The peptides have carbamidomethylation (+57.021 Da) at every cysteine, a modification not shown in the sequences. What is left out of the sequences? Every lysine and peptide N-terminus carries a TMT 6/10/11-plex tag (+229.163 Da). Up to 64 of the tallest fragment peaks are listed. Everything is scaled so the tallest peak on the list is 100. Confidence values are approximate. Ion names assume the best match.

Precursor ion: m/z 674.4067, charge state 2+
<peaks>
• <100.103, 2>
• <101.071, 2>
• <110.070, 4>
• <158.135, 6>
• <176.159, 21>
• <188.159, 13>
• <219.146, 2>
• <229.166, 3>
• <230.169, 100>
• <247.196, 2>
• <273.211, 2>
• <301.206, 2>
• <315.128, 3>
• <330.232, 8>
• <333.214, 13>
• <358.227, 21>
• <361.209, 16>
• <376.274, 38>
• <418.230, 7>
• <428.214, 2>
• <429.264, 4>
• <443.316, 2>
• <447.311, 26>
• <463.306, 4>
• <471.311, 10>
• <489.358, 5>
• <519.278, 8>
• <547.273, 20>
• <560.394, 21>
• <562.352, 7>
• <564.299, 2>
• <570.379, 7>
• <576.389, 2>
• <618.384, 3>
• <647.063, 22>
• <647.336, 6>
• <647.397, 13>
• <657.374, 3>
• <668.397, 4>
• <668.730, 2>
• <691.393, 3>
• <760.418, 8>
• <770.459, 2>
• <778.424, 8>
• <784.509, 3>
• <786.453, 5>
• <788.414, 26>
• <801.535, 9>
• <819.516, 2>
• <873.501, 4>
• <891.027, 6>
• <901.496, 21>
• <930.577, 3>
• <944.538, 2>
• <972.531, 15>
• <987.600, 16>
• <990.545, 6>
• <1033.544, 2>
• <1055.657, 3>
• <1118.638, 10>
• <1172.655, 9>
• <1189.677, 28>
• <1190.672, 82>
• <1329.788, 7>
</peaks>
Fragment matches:
376.27	y1 +K
447.31	y2 +A
560.39	y3 +L
801.54	y5 +QL
930.58	y6 +E
987.60	y7 +G
361.21	b1 +M
418.23	b2 +G
547.27	b3 +E
788.41	b5 +QL
901.50	b6 +L
972.53	b7 +A
784.51	y5-NH3
333.21	a1
519.28	a3
760.42	a5
873.50	a6
944.54	a7
315.13	int(GEQ)
428.21	int(GEQL)
101.07	imm. Q
230.17	intact tag
Proposed sequence: MGEQLLAK
Match confidence: high
Formula: C54[13C]8H108N12[15N]2O16S | Precursor error: -0.7 ppm | Backbone bonds with an ion: 6 of 7 | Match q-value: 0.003 | Protein: Spectrin beta chain (NEMVEDRAFT_v1g165235, A7S1C0) | Protein's organism: Nematostella vectensis | Observed mass: 1346.799 Da

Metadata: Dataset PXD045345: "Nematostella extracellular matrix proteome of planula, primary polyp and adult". Derived from Nematostella vectensis. Sample details: material: decellularized mesoglea (extracellular matrix). Enzyme used for proteolysis: trypsin. Mass spectrometer: Q Exactive.